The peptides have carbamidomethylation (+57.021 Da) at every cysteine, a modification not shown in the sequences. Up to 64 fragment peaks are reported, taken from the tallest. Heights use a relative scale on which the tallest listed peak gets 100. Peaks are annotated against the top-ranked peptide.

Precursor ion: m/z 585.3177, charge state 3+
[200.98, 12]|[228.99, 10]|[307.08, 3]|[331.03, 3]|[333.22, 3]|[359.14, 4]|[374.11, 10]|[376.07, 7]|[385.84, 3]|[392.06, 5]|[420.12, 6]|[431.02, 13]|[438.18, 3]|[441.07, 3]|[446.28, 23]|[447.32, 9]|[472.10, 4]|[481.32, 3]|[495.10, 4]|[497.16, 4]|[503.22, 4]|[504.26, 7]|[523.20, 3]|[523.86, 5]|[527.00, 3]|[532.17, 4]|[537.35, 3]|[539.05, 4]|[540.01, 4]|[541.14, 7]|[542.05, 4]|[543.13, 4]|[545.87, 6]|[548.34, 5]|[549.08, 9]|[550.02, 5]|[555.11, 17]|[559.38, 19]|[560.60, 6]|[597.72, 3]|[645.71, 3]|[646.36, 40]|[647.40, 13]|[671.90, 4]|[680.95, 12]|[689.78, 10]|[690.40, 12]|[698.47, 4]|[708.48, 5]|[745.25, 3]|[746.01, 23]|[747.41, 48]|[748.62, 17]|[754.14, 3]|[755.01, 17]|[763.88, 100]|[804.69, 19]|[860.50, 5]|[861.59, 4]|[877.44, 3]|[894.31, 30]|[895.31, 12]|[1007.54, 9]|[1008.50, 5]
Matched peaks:
446.28 y4
559.38 y5
646.36 y6
747.41 y7
860.50 y8
431.02 y8++
523.86 y10++
763.88 y14++
228.99 b2
376.07 b3
894.31 b8
1007.54 b9
504.26 b9++
555.11 b10++
698.47 b13++
755.01 b14++
804.69 b15++
680.95 y13-H2O++
746.01 b14-H2O++
200.98 a2
374.11 y7++ or b7-H2O++
689.78 y13++ or b13-H2O++
447.32 y4 iso1
647.40 y6 iso1
895.31 b8 iso1
1008.50 b9 iso1
First choice: DLFGQFGEITSLSLVK [very high]
Calculated mass: 1752.9298 Da | Backbone bonds with an ion: 11 of 15 | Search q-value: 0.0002 | Source protein: Polyadenylate-binding protein, cytoplasmic and nuclear (pab1, P31209) | Protein positions: 279-294 | Measured neutral mass: 1752.931 Da | Stretches of unproven order: D1-L2, G4-F6, G7-E8

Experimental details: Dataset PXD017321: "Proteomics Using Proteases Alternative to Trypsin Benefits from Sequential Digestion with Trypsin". Organism(s): Schizosaccharomyces pombe OY26. The measurements used LTQ Orbitrap Elite as the mass spectrometer and CID for fragmentation. Low-resolution MS/MS; allow 0.5 m/z on fragment masses.